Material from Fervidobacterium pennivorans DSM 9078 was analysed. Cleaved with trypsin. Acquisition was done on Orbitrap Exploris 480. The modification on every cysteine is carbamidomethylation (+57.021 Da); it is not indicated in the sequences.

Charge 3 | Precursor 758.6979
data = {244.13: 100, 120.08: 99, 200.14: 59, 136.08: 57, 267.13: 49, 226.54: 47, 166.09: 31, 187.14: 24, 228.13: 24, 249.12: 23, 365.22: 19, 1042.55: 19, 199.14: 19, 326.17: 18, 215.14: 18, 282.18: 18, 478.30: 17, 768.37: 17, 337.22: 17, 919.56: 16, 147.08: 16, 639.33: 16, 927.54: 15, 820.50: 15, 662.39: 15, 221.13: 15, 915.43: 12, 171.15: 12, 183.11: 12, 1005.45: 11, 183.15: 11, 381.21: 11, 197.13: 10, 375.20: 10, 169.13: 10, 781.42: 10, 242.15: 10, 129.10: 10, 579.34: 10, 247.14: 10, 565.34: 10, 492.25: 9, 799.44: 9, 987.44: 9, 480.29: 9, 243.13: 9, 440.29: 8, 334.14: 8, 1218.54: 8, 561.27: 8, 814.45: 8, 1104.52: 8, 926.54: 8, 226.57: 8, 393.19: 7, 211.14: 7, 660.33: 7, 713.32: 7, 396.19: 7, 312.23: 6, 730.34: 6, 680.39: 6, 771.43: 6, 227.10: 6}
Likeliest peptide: TLDEAVKEAVGDMFEFVMSR, probability 0.90
PTMs: none | Chemical formula: C99H156N24O33S2 | Error: +0.5 ppm | Share of listed intensity explained: 20% | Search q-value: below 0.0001 | Observed mass: 2273.072 Da | Residues the ladder does not order: T1-L2, D3-V10, G11-M13, M18-R20
Assignments:
* 120.08 = imm(F)
* 187.14 = a2
* 197.13 = b2-H2O
* 215.14 = b2
* 393.19 = y3
* 492.25 = y4
* 639.33 = y5
* 768.37 = y6
* 915.43 = y7
* 1218.54 = y10